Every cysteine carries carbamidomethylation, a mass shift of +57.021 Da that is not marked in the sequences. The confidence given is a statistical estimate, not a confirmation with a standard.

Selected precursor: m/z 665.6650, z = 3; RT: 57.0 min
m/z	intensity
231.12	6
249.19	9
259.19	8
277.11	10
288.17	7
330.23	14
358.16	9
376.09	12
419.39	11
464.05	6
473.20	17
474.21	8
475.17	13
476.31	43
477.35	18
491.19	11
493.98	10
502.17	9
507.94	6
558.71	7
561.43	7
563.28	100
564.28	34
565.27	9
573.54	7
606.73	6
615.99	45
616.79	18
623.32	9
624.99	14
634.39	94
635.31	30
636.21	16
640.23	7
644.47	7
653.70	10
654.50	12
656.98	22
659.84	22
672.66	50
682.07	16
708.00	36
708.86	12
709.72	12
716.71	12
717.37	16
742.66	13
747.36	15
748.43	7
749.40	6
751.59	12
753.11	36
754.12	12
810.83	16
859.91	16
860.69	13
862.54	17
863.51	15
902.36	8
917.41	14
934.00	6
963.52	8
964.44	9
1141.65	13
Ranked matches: {"EFVDPHHGLTDLASGMLR": 0.99}
PTMs: none
Molecular formula: C87H135N25O27S
Precursor mass error: +2.6 ppm
Matched intensity: 65%
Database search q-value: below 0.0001
Order not shown by the fragments: E1-F2, P5-L9, L17-R18
Matched peaks:
231.12	6	?
249.19	9	a2
259.19	8	b2-H2O
277.11	10	b2
288.17	7	y2
330.23	14	?
358.16	9	b3-H2O
376.09	12	b3
419.39	11	y3
464.05	6	?
473.20	17	b4-H2O or y9-H2O++
474.21	8	?
475.17	13	?
476.31	43	y4
477.35	18	y4 isotope
491.19	11	b4
493.98	10	?
502.17	9	?
507.94	6	b9-H2O++
558.71	7	?
561.43	7	?
563.28	100	y5
564.28	34	y5 isotope
565.27	9	?
573.54	7	?
606.73	6	?
615.99	45	b11-H2O++
616.79	18	?
623.32	9	?
624.99	14	b11++
634.39	94	y6
635.31	30	y6 isotope
636.21	16	?
640.23	7	?
644.47	7	?
653.70	10	?
654.50	12	?
656.98	22	?
659.84	22	precursor-H2O+++
672.66	50	b12-H2O++
682.07	16	?
708.00	36	b13-H2O++
708.86	12	?
709.72	12	?
716.71	12	?
717.37	16	?
742.66	13	?
747.36	15	y7
748.43	7	y7 isotope
749.40	6	?
751.59	12	b14-H2O++
753.11	36	y14++
754.12	12	?
810.83	16	y15++
859.91	16	y16++
860.69	13	?
862.54	17	y8
863.51	15	?
902.36	8	?
917.41	14	?
934.00	6	?
963.52	8	y9
964.44	9	?
1141.65	13	?

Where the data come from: Sample organism: Cutibacterium granulosum DSM 20700. The digesting enzyme was trypsin. Spectra were recorded on Orbitrap Fusion Lumos using CID fragmentation. The fragment scans are low resolution (about ±0.5 m/z).